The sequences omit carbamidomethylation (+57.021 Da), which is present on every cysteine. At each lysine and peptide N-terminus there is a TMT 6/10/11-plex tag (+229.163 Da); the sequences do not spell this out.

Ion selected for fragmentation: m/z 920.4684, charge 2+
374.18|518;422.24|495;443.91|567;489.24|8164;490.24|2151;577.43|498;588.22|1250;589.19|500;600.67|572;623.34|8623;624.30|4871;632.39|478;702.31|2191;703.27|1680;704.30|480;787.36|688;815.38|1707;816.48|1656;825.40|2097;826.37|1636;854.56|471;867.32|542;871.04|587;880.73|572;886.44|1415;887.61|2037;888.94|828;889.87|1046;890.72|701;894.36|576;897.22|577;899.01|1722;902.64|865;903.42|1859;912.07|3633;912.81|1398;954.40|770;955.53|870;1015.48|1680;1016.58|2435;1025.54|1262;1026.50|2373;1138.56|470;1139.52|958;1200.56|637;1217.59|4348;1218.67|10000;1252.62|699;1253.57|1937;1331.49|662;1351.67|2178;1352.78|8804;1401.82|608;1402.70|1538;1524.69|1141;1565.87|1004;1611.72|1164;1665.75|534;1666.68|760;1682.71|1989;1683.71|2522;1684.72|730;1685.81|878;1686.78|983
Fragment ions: {"374.18": "b2", "422.24": "y3-NH3", "489.24": "b3", "490.24": "b3 13C", "588.22": "b4", "589.19": "b4 13C", "623.34": "y5", "702.31": "b5", "787.36": "a6", "815.38": "b6", "825.40": "y7", "886.44": "b7", "954.40": "y8", "1015.48": "b8", "1025.54": "y9", "1138.56": "y10", "1200.56": "b10-NH3", "1217.59": "b10", "1252.62": "y11", "1351.67": "y12", "1401.82": "b12", "1665.75": "b14"}
Best hit: SGDVNLAESDLAYTR
Certainty: almost certain, 99%
Modifications: only the fixed ones; Formula: C75[13C]4H127N20[15N]O29; Precursor error: +0.5 ppm; Share of listed intensity explained: 38%; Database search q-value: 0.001; Protein's organism: Homo sapiens; Order not fixed by the main ion series: S1-G2, S9-D10, L11-A12, Y13-T14

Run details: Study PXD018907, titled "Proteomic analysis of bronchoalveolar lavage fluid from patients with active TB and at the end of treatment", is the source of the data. Sample species: Homo sapiens. Exploratory study of the host proteome in bronchoalveolar lavage fluid supernatant from tuberculosis patients, comparing active pretreatment TB cases with clinically cured patients at the end of standard 6-month therapy (one of whom later relapsed). All ten patient samples were multiplexed in a single TMT 10-plex set and fractionated into 10 fractions before LC-MS. Experimental condition: material: bronchoalveolar lavage fluid supernatant; mixed groups: active TB pretreatment and end of treatment in one TMT set; extract: albumin and IgG depleted, C18 StageTip fractionated peptides; fraction: fraction 2. The enzyme used for digestion was trypsin. Measured on Orbitrap Fusion Lumos (CID). Fragment masses are of low resolution, good to about 0.5 m/z.